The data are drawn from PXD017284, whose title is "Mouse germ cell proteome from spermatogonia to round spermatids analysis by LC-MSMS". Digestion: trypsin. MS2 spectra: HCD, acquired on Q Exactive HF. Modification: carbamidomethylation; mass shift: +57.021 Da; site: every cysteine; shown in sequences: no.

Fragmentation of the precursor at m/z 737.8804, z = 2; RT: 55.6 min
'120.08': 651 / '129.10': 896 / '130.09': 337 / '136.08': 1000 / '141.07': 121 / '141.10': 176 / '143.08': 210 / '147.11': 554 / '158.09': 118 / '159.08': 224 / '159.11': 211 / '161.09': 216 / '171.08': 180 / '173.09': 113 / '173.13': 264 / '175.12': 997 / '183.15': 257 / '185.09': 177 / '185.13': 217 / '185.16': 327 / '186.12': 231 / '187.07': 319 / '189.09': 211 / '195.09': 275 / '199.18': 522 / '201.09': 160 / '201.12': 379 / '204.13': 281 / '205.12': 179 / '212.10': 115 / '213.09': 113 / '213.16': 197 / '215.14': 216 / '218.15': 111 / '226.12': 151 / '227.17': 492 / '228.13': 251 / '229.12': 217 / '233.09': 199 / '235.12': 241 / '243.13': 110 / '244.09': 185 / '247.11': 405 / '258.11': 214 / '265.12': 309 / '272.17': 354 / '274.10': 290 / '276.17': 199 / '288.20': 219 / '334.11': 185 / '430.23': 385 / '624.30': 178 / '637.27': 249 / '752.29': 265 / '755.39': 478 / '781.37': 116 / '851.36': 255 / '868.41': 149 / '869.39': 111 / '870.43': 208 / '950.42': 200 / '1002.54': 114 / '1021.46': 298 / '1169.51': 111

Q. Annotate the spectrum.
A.
175.12,y1
752.29,y6
851.36,y7
950.42,y8
1021.46,y9
227.17,b2
158.09,y1-NH3
199.18,a2

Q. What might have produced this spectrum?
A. ILVQAVVN[Deamidated]DMTDR
Match probability: 98%
Other contenders: none

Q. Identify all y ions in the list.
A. y1, y6, y7, y8 and y9.